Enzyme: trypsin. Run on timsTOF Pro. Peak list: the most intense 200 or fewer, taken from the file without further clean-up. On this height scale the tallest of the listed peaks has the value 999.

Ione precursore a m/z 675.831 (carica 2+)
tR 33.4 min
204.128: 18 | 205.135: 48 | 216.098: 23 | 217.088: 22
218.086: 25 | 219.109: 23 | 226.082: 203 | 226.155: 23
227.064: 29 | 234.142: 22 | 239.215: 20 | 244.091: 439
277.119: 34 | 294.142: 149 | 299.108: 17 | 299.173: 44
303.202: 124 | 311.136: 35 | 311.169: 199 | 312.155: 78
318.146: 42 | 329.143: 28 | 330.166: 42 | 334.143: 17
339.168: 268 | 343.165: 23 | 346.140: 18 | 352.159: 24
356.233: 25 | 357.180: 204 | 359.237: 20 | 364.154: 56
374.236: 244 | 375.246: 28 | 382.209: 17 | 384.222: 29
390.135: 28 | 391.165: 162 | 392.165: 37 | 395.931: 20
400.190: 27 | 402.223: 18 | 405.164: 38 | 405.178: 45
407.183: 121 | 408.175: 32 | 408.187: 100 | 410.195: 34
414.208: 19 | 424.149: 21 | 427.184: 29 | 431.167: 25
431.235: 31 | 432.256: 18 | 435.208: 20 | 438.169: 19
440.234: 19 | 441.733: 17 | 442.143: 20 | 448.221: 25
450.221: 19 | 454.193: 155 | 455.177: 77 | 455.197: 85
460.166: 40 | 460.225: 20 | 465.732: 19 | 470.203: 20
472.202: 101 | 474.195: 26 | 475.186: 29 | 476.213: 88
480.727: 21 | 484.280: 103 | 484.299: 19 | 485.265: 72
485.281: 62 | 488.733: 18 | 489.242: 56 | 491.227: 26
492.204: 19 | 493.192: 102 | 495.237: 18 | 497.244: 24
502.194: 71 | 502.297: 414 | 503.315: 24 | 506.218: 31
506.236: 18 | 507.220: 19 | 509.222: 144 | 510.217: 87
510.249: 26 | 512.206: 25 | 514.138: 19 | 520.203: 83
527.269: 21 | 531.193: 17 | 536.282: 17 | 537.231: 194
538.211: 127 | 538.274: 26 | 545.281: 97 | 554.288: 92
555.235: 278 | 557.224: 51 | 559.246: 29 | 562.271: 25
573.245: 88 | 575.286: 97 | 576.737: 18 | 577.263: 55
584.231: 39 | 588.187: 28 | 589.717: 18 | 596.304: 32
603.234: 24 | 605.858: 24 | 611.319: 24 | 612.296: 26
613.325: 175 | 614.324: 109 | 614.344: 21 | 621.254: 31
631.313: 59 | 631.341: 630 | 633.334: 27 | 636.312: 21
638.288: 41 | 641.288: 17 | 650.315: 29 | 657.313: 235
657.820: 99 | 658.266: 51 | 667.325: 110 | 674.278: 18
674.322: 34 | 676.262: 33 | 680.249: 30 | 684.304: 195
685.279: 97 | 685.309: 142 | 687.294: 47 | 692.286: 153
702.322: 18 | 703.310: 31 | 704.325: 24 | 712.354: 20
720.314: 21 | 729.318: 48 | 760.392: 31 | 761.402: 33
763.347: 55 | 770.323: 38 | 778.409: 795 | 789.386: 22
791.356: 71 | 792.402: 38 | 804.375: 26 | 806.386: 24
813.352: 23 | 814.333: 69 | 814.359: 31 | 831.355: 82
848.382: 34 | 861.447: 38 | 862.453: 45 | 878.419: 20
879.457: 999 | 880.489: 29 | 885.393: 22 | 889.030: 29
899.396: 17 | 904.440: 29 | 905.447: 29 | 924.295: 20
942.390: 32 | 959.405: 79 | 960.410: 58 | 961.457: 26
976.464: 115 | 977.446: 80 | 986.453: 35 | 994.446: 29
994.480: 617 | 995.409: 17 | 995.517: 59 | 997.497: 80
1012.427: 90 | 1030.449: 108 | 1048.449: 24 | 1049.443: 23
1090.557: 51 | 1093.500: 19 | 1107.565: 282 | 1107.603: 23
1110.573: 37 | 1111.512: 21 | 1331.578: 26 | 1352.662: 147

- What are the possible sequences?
  * ENLDTFEQAVGK (99%)

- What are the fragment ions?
  y3 at 303.202, y4 at 374.236, y5 at 502.297, y6 at 631.341, y7 at 778.409, y8 at 879.457, y8 2+ at 440.234, y9 at 994.480, y10 at 1107.565, y10 2+ at 554.288, b2 at 244.091, b3 at 357.180, b4 at 472.202, b5 at 573.245, b6 at 720.314, b9 at 1048.449, y5-NH3 at 485.265, y6-H2O at 613.325, y7-H2O at 760.392, y8-H2O at 861.447, y9-H2O at 976.464, y9-NH3 at 977.446, y9-H2O 2+ at 488.733, y10-H2O 2+ at 545.281, b2-H2O at 226.082, b2-NH3 at 227.064, b3-H2O at 339.168, b4-H2O at 454.193, b4-NH3 at 455.177, b5-H2O at 555.235, b7-H2O at 831.355, b8-H2O at 959.405, b9-H2O at 1030.449, a2 at 216.098, p-NH3 2+ at 667.325, int(FE) at 277.119, int(QAV) at 299.173, int(EQA-H2O) at 311.136, int(LDT-H2O) at 312.155, int(EQA) at 329.143, int(LDT) at 330.166, int(FEQ) at 405.178, int(FEQA) at 476.213, int(DTFE) at 493.192, b4-H2O isotope at 455.197, y6-H2O isotope at 614.324, b8-H2O isotope at 960.410

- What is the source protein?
  Lrp-family transcriptional regulator (CCNA_03281, A0A0H3CCW8), residues 81 to 92.

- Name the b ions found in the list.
  b2, b3, b4, b5, b6 and b9.